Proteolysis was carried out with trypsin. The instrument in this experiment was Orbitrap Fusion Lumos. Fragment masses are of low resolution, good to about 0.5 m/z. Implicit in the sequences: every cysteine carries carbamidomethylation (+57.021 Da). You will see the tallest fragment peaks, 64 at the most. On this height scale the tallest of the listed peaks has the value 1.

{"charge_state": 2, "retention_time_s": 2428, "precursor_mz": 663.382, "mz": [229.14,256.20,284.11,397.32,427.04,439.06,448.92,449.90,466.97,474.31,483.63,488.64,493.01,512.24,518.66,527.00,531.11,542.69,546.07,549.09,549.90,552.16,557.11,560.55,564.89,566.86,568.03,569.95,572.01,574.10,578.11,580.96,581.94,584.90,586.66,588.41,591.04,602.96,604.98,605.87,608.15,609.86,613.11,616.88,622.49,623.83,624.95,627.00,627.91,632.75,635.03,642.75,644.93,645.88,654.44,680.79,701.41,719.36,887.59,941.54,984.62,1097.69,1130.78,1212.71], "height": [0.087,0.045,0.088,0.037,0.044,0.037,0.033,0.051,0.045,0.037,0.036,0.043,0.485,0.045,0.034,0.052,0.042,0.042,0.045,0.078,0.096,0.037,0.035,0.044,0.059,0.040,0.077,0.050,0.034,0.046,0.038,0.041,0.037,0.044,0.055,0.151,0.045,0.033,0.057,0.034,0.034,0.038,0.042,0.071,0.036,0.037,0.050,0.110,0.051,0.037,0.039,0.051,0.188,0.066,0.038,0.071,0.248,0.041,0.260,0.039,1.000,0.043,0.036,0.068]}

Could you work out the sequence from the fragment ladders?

The precursor is at m/z 663.382, its charge is 2+, and its neutral mass is 1324.749 Da.

The y ions, taken from the C-terminus, build up from water plus a proton (19.018):
y ion 474.31: +455.29 = an unread stretch
y ion 588.41: +114.10 = N
y ion 701.41: +113.00 = L/I
y ion 887.59: +186.18 = W
y ion 984.62: +97.03 = P
y ion 1097.69: +113.07 = L/I
y ion 1212.71: +115.02 = D
Going from the last y ion to the whole peptide (MH+): 113.05 = L/I

The steps fix LDLPWLN{455.29}, where a mass stands for residues that they leave open. Any L could be I.

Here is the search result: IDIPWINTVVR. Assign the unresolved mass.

455.29: TVVR, 455.286 by calculation
Whole peptide: calculated 1324.750 Da, measured 1324.749.

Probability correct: 0.99
What each peak is:
474.31 y4
588.41 y5
701.41 y6
887.59 y7
984.62 y8
493.01 y8++
1097.69 y9
1212.71 y10
229.14 b2
256.20 y2-H2O
654.44 precursor-H2O++